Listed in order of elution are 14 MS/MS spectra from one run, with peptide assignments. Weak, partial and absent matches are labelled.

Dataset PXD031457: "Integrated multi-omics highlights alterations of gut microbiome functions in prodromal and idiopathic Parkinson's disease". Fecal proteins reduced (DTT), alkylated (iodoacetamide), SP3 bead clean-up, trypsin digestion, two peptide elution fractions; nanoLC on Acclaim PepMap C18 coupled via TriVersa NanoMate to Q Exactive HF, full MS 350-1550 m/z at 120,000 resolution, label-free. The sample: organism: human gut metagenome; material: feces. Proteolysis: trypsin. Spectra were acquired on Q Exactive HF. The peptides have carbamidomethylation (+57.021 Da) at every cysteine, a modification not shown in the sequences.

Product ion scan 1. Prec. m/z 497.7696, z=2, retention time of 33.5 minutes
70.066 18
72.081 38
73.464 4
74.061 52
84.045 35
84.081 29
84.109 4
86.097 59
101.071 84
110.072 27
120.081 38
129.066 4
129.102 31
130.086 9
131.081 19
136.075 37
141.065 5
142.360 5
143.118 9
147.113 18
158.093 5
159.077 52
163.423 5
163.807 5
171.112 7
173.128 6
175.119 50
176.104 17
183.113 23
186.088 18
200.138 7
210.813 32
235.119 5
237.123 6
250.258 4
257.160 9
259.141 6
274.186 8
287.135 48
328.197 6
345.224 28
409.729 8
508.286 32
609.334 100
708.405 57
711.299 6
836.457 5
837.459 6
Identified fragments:
y5	609.334
immonium Q	101.071
y6	708.405
b2	159.077
a1	74.061
y1	175.119
b3	287.135
immonium V	72.081
immonium Y	136.075
immonium Q-NH3	84.045
y4	508.286
y3	345.224
a2	131.081
GQ internal	186.088
AV-CO internal	143.118
y2-NH3	257.160
y2	274.186
y7-H2O 2+	409.729
AV internal	171.112
y3-NH3	328.197
a3	259.141
y1-NH3	158.093
y7	836.457
b2-H2O	141.065
Peptide call: TGQVTYAVR
Conf.: very strong
Elemental formula: C43H71N13O14
Theoretical neutral mass: 993.5243 Da
Neutral mass: 993.525 Da

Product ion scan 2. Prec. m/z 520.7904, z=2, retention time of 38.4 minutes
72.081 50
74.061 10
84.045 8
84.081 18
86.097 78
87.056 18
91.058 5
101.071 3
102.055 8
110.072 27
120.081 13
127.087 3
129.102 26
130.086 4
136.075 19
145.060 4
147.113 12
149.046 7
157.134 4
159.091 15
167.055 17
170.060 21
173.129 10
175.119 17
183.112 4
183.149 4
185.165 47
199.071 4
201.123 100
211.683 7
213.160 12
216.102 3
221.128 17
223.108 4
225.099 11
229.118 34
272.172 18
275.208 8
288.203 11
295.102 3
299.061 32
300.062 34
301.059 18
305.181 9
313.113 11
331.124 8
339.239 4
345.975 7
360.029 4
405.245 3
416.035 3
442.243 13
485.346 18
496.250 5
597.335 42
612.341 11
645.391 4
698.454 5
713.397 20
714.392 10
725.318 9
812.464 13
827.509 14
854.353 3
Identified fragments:
a2	201.123
immonium L/I	86.097
immonium V	72.081
b2	229.118
immonium H	110.072
y1-H2O	129.102
y7	713.397
immonium K-NH3	84.081
y4	442.243
y8	812.464
y1	147.113
y6	612.341
immonium T	74.061
y3	305.181
y1-NH3	130.086
Peptide call: DIVTAVHSAK
Conf.: very strong
Elemental formula: C45H77N13O15
Theoretical neutral mass: 1039.5662 Da
Neutral mass: 1039.566 Da

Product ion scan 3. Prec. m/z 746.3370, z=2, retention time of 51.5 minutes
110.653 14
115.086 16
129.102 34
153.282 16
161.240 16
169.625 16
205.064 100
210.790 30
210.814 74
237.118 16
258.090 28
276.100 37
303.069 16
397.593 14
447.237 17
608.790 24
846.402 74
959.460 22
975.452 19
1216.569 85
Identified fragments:
b2	205.064
y12	1216.569
y9	846.402
b3	276.100
b3-H2O	258.090
y12 2+	608.790
Peptide call: M(ox)GAPCIGINDSGGAR
Conf.: strong
Elemental formula: C58H98N20O22S2
Theoretical neutral mass: 1490.6606 Da
Neutral mass: 1490.659 Da

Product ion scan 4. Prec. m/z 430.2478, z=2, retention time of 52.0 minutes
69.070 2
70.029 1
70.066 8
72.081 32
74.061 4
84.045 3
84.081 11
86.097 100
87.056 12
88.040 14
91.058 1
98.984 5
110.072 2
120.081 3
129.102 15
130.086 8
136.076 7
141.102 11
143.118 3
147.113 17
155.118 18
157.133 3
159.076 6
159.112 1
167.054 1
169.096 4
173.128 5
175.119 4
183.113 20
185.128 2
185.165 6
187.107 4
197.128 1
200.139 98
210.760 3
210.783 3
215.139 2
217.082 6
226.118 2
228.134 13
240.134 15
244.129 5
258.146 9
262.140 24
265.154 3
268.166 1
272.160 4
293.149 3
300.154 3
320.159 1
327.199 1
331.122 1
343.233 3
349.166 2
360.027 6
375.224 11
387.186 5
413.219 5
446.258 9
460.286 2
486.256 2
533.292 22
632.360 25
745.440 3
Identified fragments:
immonium L/I	86.097
a2	200.139
immonium V	72.081
y6	632.360
y2	262.140
y5	533.292
y1	147.113
y1-H2O	129.102
immonium D	88.040
b2	228.134
a1	87.056
immonium K-NH3	84.081
y3	375.224
y5-H2O 2+	258.146
y4	446.258
y1-NH3	130.086
SA internal	159.076
y2-H2O	244.129
SALD internal	387.186
VS internal	187.107
VS-H2O internal	169.096
SAL internal	272.160
ALD internal	300.154
y7	745.440
AL-CO internal	157.133
AL internal	185.128
b3	327.199
VS-CO internal	159.112
Peptide call: NIVSALDK
Conf.: very strong
Elemental formula: C37H66N10O13
Theoretical neutral mass: 858.4811 Da
Neutral mass: 858.481 Da

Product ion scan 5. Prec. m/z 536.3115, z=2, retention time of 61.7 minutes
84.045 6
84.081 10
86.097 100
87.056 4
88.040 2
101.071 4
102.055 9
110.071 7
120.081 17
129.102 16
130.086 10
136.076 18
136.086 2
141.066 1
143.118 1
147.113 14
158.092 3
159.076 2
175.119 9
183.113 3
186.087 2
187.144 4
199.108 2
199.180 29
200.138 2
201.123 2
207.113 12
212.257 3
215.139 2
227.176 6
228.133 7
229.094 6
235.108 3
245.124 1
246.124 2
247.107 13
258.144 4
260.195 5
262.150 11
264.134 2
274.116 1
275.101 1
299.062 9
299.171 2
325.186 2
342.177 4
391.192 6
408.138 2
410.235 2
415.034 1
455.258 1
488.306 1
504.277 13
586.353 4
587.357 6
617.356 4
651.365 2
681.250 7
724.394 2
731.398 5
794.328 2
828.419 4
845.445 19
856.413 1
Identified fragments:
immonium L/I	86.097
a2	199.180
y7	845.445
y4	504.277
y2	262.150
y1	175.119
immonium E	102.055
IN internal	228.133
immonium E-H2O	84.045
y3	391.192
b2	227.176
NN internal	229.094
y6	731.398
y5	617.356
INN internal	342.177
immonium N	87.056
y7-NH3	828.419
y1-NH3	158.092
IN-CO internal	200.138
y2-NH3	245.124
b4	455.258
Peptide call: LINNIIESR
Conf.: very strong
Elemental formula: C46H82N14O15
Theoretical neutral mass: 1070.6084 Da
Neutral mass: 1070.608 Da

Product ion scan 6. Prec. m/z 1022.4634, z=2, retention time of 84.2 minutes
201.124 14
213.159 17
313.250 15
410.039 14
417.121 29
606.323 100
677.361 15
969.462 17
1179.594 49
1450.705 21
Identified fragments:
y5	606.323
y10	1179.594
b4	417.121
y13-CH4SO	1450.705
y8	969.462
y6	677.361
IS internal	201.124
Peptide call: DGEDISTM(ox)PIEYAPNFTK
Conf.: strong
Elemental formula: C89H134N20O33S
Theoretical neutral mass: 2042.9143 Da
Neutral mass: 2042.912 Da

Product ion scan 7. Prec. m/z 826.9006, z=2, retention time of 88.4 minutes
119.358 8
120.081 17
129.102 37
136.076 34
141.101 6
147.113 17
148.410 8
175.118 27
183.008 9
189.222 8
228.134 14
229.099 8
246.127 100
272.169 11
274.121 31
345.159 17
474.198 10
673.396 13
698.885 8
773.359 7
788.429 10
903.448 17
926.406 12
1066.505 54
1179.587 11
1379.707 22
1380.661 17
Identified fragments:
a2	246.127
y10	1066.505
immonium Y	136.076
b2	274.121
y1	175.118
y9	903.448
b3	345.159
y7	673.396
y11	1179.587
y8	788.429
b4	474.198
Peptide call: CIAEIYDDATAAAIR
Conf.: very strong
Elemental formula: C70H113N19O25S
Theoretical neutral mass: 1651.7876 Da
Neutral mass: 1651.787 Da

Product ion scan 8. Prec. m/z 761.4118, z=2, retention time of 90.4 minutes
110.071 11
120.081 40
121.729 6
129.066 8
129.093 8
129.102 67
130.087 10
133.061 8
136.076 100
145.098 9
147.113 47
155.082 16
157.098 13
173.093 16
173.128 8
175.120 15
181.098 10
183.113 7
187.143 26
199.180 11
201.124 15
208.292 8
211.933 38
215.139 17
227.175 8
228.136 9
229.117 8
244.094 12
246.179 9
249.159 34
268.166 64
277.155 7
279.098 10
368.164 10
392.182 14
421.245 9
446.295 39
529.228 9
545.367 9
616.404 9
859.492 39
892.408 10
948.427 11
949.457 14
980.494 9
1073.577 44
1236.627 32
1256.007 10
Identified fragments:
immonium Y	136.076
y1-H2O	129.102
b3-H2O	268.166
y1	147.113
y10	1073.577
y4	446.295
y8	859.492
LY-CO internal	249.159
y11	1236.627
TL-CO internal	187.143
TL internal	215.139
b2	173.093
b2-H2O	155.082
SI internal	201.124
LYD internal	392.182
NE internal	244.094
YD internal	279.098
y1-NH3	130.087
y6	616.404
a2	145.098
y2	246.179
y5	545.367
y8-H2O 2+	421.245
SI-CO internal	173.128
LY internal	277.155
SI-H2O internal	183.113
Peptide call: ATLYDVNEAVSIVK
Conf.: very strong
Elemental formula: C68H112N16O23
Theoretical neutral mass: 1520.8086 Da
Neutral mass: 1520.809 Da

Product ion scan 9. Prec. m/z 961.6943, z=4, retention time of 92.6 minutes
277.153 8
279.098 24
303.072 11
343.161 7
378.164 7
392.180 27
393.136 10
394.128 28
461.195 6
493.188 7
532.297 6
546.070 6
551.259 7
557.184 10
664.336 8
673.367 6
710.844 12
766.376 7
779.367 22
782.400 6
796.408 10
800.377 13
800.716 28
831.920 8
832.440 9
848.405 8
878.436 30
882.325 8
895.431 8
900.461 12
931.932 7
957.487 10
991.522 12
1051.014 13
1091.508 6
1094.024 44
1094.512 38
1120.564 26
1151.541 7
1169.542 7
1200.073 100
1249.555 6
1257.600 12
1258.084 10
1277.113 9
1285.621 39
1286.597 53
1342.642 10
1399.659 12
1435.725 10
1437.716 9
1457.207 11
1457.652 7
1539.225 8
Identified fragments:
y22 2+	1200.073
y20 2+	1094.024
y24 2+	1285.621
y22 3+ iso1	800.716
b3	392.180
YD internal	279.098
y6-NH3	779.367
y22 3+	800.377
y16 2+	900.461
y26 2+	1399.659
y17 2+	957.487
YDYD internal	557.184
y6	796.408
y13	1435.725
y24-NH3 2+	1277.113
b2	277.153
y15 2+	831.920
YDV internal	378.164
y21 2+	1151.541
NDL internal	343.161
y4	532.297
Peptide call: IYDYDVYNDLGNPDSGENHARPVLGGSETYPYPR
Conf.: strong
Elemental formula: C170H243N45O58
Theoretical neutral mass: 3842.7449 Da
Neutral mass: 3842.748 Da

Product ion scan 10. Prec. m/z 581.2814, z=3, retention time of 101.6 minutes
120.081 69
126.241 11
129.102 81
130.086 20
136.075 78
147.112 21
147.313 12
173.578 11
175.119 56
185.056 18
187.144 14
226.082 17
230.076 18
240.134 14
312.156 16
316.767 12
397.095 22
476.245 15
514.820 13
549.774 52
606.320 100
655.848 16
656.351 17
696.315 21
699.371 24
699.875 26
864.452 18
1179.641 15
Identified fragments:
y9 2+	606.320
immonium F	120.081
y1	175.119
y8 2+	549.774
y11 2+ iso1	699.875
y11 2+	699.371
b2	230.076
y10 2+ iso1	656.351
y10 2+	655.848
y7 2+	476.245
Peptide call: DNDSVIFFNFRPDR
Conf.: very strong
Elemental formula: C78H112N22O24
Theoretical neutral mass: 1740.8220 Da
Neutral mass: 1740.822 Da

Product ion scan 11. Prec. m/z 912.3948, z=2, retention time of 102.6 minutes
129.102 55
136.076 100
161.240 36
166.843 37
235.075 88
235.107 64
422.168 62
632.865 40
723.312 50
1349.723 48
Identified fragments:
b2	235.075
y3	422.168
y1-H2O	129.102
y6	723.312
Peptide call: M(ox)SSFGDFISLSDVCDK
Conf.: weak
Neutral mass: 1822.775 Da

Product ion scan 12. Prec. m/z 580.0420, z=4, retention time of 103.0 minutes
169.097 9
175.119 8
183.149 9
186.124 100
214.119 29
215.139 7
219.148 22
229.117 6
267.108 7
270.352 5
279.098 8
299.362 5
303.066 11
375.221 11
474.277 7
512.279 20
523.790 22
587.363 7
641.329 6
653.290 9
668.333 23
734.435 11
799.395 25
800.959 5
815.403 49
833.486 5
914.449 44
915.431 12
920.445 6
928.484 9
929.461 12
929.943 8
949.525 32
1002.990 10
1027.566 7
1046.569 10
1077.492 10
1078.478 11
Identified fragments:
a2	186.124
b2	214.119
y7	799.395
y4	512.279
y16 2+	929.461
y3	375.221
y9	1077.492
y17 2+	1002.990
y11 2+	653.290
y16-H2O 2+	920.445
y5	641.329
Peptide call: NVVFGIRPEDIYDSAEHLDK
Conf.: strong
Elemental formula: C103H157N27O34
Theoretical neutral mass: 2316.1386 Da
Neutral mass: 2316.139 Da

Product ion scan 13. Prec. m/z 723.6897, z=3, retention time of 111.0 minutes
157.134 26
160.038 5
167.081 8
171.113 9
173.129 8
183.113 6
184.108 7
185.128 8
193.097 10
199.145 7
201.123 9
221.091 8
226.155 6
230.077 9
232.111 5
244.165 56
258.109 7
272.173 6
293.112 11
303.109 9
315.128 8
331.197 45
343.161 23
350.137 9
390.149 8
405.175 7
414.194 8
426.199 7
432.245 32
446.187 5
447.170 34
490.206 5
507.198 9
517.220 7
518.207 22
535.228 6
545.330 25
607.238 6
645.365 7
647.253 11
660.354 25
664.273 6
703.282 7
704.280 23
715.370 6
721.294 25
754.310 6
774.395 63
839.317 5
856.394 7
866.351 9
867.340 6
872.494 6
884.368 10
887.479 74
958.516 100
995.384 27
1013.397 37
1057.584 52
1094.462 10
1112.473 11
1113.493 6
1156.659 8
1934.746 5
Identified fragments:
y9	958.516
y8	887.479
y7	774.395
y2	244.165
y10	1057.584
y3	331.197
b9	1013.397
b4-NH3	447.170
y4	432.245
b9-H2O	995.384
AI-CO internal	157.134
y6	660.354
y5	545.330
b7	721.294
IND internal	343.161
b5-NH3	518.207
YE internal	293.112
b10	1112.473
b6-NH3	647.253
b8	884.368
GY-CO internal	193.097
b10-H2O	1094.462
ND internal	230.077
VA internal	171.113
b8-H2O	866.351
AIND internal	414.194
GY internal	221.091
AI internal	185.128
GAEG internal	315.128
y11	1156.659
b3-NH3	390.149
b5-H2O	517.220
b7-H2O	703.282
VV internal	199.145
FGAE internal	405.175
GAE internal	258.109
b5	535.228
b6	664.273
y2-H2O	226.155
b8-NH3	867.340
a2	232.111
b4-H2O	446.187
Peptide call: QMFGAEGYEVVAINDLTSPK
Conf.: very strong
Elemental formula: C96H149N23O32S
Theoretical neutral mass: 2168.0460 Da
Neutral mass: 2168.047 Da

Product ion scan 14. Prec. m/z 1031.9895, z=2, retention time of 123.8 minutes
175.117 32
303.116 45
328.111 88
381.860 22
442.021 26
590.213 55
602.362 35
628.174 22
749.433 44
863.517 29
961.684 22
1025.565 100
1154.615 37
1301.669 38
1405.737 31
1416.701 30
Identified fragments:
y9	1025.565
PDD internal	328.111
y7	749.433
y11	1301.669
y10	1154.615
y6	602.362
y1	175.117
y12	1416.701
Peptide call: ATPDDFDFEYIFGTLGVR
Conf.: strong
Elemental formula: C96H135N21O30
Theoretical neutral mass: 2061.9684 Da
Neutral mass: 2061.964 Da